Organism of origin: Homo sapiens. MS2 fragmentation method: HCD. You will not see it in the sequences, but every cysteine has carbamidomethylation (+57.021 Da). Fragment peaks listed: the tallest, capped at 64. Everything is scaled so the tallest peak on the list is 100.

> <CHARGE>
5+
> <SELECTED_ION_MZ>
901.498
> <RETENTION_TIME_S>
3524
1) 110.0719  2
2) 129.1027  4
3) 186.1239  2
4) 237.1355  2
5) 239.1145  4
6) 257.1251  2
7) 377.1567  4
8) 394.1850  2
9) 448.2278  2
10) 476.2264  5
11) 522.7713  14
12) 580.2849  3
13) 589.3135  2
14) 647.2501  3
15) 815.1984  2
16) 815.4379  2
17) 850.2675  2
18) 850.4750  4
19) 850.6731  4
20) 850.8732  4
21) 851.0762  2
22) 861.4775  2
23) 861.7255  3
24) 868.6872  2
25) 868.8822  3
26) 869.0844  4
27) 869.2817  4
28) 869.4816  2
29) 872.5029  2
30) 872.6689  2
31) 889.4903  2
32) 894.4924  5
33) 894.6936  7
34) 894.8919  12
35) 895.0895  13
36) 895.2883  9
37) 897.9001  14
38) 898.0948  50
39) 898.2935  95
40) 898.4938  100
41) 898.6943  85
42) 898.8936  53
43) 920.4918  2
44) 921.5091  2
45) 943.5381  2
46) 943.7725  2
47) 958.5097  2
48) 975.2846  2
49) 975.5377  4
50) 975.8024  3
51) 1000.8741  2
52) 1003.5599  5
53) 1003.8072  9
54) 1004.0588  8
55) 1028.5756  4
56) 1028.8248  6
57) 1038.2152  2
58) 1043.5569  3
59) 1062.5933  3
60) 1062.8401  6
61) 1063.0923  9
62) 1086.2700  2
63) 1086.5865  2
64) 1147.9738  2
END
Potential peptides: {"QQHVIETLIGKKQQISLATQMVRMILKIDDIRKPGESEE": "fairly high, 90%"}
PTMs: none; Theoretical neutral mass: 4502.4353 Da; Source protein: T-complex protein 1 subunit epsilon (CCT5, P48643); Taxon: Homo sapiens; Neutral mass: 4502.454 Da; Order not shown by the fragments: V4-I9, G10-K11, Q14-I15, S16-M24, I25-D29, I31-K33, P34-E39
Peak identities: 647.2501 y6; 522.7713 y9 2+; 580.2849 y10 2+; 920.4918 y24 3+; 1000.8741 y26 3+; 1043.5569 y27 3+; 1086.2700 y28 3+; 1147.9738 y30 3+; 257.1251 b2; 394.1850 b3; 1062.5933 b9; 921.5091 b24 3+; 239.1145 b2-H2O; 377.1567 b3-NH3; 476.2264 b4-NH3; 589.3135 b5-NH3; 897.9001 prec-H2O 5+; 898.0948 prec-NH3 5+; 110.0719 H immonium; 898.2935 prec-NH3 5+ iso1; 898.4938 prec-NH3 5+ iso2; 898.6943 prec-NH3 5+ iso3